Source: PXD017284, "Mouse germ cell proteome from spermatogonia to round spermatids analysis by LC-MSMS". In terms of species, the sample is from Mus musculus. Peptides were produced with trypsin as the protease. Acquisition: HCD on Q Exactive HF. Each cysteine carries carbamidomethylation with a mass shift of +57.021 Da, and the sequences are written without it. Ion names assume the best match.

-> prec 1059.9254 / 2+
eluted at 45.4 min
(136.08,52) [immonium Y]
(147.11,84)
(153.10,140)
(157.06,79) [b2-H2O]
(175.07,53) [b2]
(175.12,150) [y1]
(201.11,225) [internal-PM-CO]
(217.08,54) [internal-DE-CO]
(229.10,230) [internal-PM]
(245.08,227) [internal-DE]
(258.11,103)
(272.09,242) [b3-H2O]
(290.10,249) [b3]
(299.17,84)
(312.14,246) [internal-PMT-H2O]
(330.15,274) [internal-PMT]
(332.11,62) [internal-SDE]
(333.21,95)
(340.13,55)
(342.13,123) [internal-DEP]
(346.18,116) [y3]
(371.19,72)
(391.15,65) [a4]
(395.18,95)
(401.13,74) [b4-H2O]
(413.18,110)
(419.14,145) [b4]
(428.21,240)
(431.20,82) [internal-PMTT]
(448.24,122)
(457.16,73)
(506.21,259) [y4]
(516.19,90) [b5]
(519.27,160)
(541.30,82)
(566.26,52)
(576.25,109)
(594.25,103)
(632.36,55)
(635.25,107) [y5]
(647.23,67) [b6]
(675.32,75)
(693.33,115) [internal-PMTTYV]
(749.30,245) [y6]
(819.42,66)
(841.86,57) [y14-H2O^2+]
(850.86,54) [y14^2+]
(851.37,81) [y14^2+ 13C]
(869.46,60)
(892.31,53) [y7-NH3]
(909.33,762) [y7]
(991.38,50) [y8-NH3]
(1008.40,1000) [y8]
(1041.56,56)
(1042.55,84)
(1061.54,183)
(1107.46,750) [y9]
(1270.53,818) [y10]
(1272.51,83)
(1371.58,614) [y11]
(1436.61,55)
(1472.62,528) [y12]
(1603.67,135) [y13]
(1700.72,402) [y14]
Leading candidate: SSDEPMTTYVVCNECGNR (confidence 99%)
PTMs: only the fixed ones
Monoisotopic mass: 2117.8452 Da
Matched intensity: 78%
Bonds covered: 15 of 17
Protein: Transcription elongation factor A protein 2 (Tcea2, Q9QVN7)
Position in protein: 278-295
Protein's organism: Mus musculus
Observed mass: 2117.836 Da
Order taken from the database: G16-N17